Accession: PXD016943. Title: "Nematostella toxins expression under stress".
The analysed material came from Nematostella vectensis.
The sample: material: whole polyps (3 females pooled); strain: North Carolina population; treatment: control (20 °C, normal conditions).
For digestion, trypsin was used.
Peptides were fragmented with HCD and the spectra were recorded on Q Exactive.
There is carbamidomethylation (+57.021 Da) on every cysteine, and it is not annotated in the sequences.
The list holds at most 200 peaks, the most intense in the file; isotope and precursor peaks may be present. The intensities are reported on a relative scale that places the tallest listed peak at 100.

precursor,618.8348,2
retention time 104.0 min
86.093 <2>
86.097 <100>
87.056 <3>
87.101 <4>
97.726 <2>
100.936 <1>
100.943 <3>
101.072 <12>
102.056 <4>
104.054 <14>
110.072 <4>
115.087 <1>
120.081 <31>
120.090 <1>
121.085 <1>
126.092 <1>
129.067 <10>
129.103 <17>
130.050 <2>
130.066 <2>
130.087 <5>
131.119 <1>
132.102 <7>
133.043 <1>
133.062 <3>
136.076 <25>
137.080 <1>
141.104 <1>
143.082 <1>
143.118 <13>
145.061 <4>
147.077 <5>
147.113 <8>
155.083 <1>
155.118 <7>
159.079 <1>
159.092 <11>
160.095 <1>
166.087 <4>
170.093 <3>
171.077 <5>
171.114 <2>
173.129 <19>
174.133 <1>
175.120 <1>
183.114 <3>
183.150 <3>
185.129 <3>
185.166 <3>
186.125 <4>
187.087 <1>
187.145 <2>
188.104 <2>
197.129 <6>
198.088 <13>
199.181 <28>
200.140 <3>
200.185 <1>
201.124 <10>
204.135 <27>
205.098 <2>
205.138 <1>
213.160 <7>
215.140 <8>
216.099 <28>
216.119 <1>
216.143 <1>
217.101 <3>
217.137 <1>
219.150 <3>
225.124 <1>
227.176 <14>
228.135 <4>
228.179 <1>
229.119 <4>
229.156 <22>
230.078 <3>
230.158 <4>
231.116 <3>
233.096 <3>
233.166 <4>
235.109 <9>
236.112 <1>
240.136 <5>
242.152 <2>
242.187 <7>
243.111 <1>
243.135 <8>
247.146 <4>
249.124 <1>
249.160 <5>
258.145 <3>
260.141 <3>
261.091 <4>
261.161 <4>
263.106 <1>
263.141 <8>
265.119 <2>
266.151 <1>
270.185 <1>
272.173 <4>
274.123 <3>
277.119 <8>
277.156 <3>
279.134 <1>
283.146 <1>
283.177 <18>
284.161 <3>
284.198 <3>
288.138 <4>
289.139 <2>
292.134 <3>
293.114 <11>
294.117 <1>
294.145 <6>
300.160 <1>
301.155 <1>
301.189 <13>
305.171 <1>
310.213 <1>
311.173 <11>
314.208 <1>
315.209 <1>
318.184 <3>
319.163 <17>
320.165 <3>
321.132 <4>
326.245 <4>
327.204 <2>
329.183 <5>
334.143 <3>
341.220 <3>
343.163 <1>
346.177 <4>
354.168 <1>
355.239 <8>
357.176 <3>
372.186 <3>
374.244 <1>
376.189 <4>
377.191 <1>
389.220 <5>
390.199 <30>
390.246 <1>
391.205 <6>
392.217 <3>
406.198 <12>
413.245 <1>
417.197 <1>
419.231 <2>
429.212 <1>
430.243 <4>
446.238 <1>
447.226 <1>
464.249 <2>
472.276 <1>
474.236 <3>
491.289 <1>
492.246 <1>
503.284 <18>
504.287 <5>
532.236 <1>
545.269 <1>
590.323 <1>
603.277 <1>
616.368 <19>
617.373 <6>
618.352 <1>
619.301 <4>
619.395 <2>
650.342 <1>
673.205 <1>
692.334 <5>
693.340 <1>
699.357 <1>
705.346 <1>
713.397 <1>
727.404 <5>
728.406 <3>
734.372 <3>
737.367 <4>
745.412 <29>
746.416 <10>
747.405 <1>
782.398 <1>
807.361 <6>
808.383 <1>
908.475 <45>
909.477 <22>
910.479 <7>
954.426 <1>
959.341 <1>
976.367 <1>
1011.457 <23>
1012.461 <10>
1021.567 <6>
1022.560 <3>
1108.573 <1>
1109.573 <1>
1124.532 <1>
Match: AGSLYELIADGK
Assignment confidence: 99%
Chemical formula: C55H89N13O19 | Theoretical neutral mass: 1235.6398 Da | Mass error: +12.3 ppm | Cleavages seen: 10 of 11 | Protein match: Fibrinogen C-terminal domain-containing protein (NEMVEDRAFT_v1g248548, A7T1U4) | Protein positions: 245-256 | Observed mass: 1235.655 Da | Cleavage: one end was not made by the enzyme
Peak identities:
| m/z | ion |
|---|---|
| 86.10 | immonium L/I |
| 87.10 | immonium L/I isotope |
| 101.07 | a2 |
| 102.06 | immonium E |
| 129.07 | b2 |
| 129.10 | y1-H2O |
| 130.09 | y1-NH3 |
| 136.08 | immonium Y |
| 137.08 | immonium Y isotope |
| 145.06 | internal-GS |
| 147.11 | y1 |
| 173.13 | internal-SL-CO |
| 174.13 | internal-SL-CO isotope |
| 183.11 | internal-SL-H2O |
| 185.13 | internal-IA |
| 186.13 | y2-H2O |
| 188.10 | a3 |
| 198.09 | b3-H2O |
| 199.18 | internal-LI-CO |
| 200.19 | internal-LI-CO isotope |
| 201.12 | internal-SL |
| 204.14 | y2 |
| 205.14 | y2 isotope |
| 215.14 | internal-EL-CO |
| 216.10 | b3 |
| 216.14 | internal-EL-CO isotope |
| 217.10 | b3 isotope |
| 225.12 | internal-EL-H2O |
| 227.18 | internal-LI |
| 228.18 | internal-LI isotope |
| 240.14 | internal-GSL-H2O |
| 243.14 | internal-EL |
| 249.16 | internal-LY-CO |
| 258.15 | internal-GSL |
| 265.12 | internal-YE-CO |
| 277.16 | internal-LY |
| 293.11 | internal-YE |
| 294.12 | internal-YE isotope |
| 301.16 | y3-H2O |
| 301.19 | a4 |
| 311.17 | b4-H2O |
| 319.16 | y3 |
| 320.17 | y3 isotope |
| 329.18 | b4 |
| 357.18 | internal-IADG |
| 372.19 | y4-H2O |
| 390.20 | y4 |
| 391.21 | y4 isotope |
| 406.20 | internal-LYE |
| 464.25 | a5 |
| 474.24 | b5-H2O |
| 492.25 | b5 |
| 503.28 | y5 |
| 504.29 | y5 isotope |
| 603.28 | b6-H2O |
| 616.37 | y6 |
| 617.37 | y6 isotope |
| 727.40 | y7-H2O |
| 728.41 | y7-H2O isotope |
| 734.37 | b7 |
| 745.41 | y7 |
| 746.42 | y7 isotope |
| 908.48 | y8 |
| 909.48 | y8 isotope |
| 910.48 | y8 2nd isotope |
| 1021.57 | y9 |